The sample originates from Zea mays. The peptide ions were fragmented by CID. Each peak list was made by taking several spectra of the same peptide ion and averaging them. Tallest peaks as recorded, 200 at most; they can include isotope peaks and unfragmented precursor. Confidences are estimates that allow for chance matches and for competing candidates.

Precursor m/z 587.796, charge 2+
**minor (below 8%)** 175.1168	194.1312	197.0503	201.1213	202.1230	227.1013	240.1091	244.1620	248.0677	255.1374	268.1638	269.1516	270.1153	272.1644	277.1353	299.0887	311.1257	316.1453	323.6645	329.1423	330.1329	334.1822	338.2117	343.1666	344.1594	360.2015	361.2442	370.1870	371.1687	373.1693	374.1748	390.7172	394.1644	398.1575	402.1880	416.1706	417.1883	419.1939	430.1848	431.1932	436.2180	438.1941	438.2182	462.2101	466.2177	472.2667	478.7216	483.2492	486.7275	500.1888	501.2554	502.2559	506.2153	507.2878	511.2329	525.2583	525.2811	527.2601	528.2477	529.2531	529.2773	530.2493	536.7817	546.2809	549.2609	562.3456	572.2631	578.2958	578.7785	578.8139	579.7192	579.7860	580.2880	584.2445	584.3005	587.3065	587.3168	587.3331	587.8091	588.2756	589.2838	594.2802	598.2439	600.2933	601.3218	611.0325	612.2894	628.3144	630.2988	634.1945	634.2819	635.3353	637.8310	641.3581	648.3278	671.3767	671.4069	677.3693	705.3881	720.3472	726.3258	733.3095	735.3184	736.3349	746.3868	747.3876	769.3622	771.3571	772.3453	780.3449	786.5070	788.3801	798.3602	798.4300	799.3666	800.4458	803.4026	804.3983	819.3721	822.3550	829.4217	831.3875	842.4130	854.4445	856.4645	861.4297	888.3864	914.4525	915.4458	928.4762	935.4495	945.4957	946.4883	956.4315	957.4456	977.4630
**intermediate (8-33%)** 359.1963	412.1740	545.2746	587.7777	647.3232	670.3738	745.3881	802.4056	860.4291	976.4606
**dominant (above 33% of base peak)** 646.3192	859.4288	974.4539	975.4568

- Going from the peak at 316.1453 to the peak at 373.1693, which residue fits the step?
  A residue mass of 57.0215, that of glycine (G), matches the observed gap of 57.0240.

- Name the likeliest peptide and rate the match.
  SLDGGVTWSPR, probability 99%

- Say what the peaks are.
  175.1168: y1, 201.1213: b2, 202.1230: b2 M+1, 255.1374: y2-NH3, 272.1644: y2, 316.1453: b3, 323.6645: y5++, 329.1423: internal DGGV, 359.1963: y3, 360.2015: y3 M+1, 371.1687: internal WSP, 373.1693: b4, 402.1880: a5, 412.1740: b5-H2O, 430.1848: b5, 431.1932: b5 M+1, 478.7216: y9-H2O++, 527.2601: y4-H2O, 528.2477: y4-NH3, 545.2746: y4, 546.2809: y4 M+1, 578.7785: precursor-H2O++, 612.2894: b7-H2O, 628.3144: y5-H2O, 630.2988: b7, 646.3192: y5, 647.3232: y5 M+1, 648.3278: y5 M+2, 745.3881: y6, 746.3868: y6 M+1, 747.3876: y6 M+2, 798.3602: b8-H2O, 802.4056: y7, 803.4026: y7 M+1, 804.3983: y7 M+2, 842.4130: y8-NH3, 859.4288: y8, 860.4291: y8 M+1, 861.4297: y8 M+2, 956.4315: y9-H2O, 957.4456: y9-H2O M+1, 974.4539: y9, 975.4568: y9 M+1, 976.4606: y9 M+2, 977.4630: y9 M+3

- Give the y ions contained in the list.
  y1, y2, y3, y4, y5, y6, y7, y8 and y9.

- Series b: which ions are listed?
  b2, b3, b4, b5 and b7.